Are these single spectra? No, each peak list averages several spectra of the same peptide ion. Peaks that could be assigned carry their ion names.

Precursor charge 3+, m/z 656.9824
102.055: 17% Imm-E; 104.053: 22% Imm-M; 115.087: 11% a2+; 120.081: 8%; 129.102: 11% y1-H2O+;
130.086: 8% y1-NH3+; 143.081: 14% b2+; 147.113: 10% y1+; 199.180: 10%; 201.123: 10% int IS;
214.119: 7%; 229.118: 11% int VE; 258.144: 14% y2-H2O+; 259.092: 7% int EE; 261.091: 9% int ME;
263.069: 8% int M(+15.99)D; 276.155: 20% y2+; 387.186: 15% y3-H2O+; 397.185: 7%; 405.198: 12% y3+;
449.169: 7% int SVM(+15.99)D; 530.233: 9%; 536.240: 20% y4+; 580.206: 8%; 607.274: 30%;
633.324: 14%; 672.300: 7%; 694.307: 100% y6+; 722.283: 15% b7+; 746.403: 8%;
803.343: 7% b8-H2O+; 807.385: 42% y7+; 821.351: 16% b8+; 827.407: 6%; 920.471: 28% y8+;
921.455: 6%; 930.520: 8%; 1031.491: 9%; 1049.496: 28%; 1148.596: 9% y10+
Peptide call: AAMSVM(+15.99)DVVELISAMEEK - 65%; or AAM(+15.99)SVMDVVELISAMEEK - 35%
The doubt is over which residue is modified.

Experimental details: The sample originates from Escherichia coli. How were the ions fragmented? By HCD.